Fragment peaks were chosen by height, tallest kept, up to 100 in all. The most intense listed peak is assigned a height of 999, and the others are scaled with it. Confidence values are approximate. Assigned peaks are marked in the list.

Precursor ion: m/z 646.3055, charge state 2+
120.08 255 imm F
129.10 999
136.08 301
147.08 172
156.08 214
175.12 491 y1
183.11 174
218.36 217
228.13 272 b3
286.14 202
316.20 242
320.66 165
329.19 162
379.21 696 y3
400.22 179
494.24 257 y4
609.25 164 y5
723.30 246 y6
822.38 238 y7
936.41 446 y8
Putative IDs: {"GAVQNVNDDGFR": "high"}
Calculated monoisotopic mass: 1290.5953 Da
Error: +0.9 ppm
Explained intensity: 50%
Bonds covered: 8 of 11
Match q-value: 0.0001
Observed mass: 1290.596 Da
Termini: one end was not made by the enzyme

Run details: Experimental condition: material: conidial surface peptides (trypsin shaving); medium: potato dextrose agar. Proteins were subjected to digestion with trypsin. Acquired on Q Exactive HF.